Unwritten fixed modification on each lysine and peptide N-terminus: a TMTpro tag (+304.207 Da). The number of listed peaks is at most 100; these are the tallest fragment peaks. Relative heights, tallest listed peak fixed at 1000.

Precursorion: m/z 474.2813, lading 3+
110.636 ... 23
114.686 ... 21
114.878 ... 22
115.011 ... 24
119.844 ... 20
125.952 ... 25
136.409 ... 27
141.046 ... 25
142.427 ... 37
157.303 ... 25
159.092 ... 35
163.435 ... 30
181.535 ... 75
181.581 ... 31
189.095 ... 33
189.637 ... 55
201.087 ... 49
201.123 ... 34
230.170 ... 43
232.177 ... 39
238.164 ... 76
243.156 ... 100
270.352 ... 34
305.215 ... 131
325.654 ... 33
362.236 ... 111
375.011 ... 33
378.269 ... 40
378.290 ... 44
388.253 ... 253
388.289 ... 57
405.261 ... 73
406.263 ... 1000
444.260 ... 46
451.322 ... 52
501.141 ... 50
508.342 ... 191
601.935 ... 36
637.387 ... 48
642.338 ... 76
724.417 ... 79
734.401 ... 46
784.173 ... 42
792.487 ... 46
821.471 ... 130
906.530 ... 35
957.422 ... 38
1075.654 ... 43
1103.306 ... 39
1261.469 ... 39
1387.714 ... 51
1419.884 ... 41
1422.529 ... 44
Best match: TPPPSQ[Deamidated]GK
Chance of being right: 99%
PTMs: deamidation on Q6 | Formula: C51[13C]14H107N11[15N]4O19 | Calculated monoisotopic mass: 1419.8219 Da | Matched intensity: 44% | Bonds covered: 6 of 7 | From protein: Myelin basic protein (Mbp, P04370) | Position in protein: 229-236 | Neutral mass: 1419.822 Da | Order not shown by the fragments: none
Peak annotations: 451.322 is y1 +K; 508.342 is y2 +G; 637.387 is y3 +Q[Deamidated]; 724.417 is y4 +S; 821.471 is y5 +P; 406.263 is b1 +T; 378.269 is a1; 305.215 is intact tag

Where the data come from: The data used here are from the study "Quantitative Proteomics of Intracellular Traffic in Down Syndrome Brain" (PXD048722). This one is from Mus musculus. Sample details: strain: Ts65Dn x B6C3F1 offspring; material: cerebral cortex synaptic fraction; extract: Triton-insoluble synaptic fraction. The proteins were cleaved with trypsin. Acquisition instrument: Orbitrap Fusion.